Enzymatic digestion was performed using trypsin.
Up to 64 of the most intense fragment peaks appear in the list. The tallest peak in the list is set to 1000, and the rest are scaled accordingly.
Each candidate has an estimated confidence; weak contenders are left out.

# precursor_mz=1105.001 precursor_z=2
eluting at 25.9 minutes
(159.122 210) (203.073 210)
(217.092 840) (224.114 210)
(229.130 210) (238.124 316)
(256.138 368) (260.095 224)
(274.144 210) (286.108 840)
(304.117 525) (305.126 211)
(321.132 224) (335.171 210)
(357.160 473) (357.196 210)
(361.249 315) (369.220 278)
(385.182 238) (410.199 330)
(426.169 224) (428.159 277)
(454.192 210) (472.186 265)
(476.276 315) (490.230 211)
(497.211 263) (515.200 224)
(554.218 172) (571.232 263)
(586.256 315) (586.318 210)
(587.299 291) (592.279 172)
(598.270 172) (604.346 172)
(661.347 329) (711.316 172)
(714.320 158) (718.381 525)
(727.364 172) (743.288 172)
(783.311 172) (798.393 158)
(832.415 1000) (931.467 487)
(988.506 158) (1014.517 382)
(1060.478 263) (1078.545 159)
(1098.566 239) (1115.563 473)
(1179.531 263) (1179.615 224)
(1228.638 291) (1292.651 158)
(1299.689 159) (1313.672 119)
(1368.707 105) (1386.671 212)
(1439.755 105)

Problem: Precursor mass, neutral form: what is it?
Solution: Take the m/z, subtract 1.00728, multiply what remains by 2, and you get 2207.987 Da.

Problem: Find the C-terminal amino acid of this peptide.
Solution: K = lysine.

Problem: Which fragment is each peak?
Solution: 217.092 b2, 260.095 int SDG, 274.144 int SVS, 286.108 b3-H2O, 304.117 b3, 305.126 b3 isotope, 357.160 int NGGQ, 361.249 y3, 369.220 int PSAL, 385.182 b4-H2O, 472.186 b5-H2O, 476.276 y4, 490.230 b5, 586.318 y5-H2O, 587.299 y5-NH3, 604.346 y5, 661.347 y6, 718.381 y7, 832.415 y8, 931.467 y9, 988.506 y20-NH3++, 1060.478 y10-H2O, 1078.545 y10, 1179.531 y11, 1292.651 y12, 1299.689 y13-CH4SO

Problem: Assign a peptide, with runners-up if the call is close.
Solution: TDSVSDGPSALTM[Oxidation]VNGGQDLTK (near certain)

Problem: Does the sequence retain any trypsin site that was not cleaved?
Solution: No.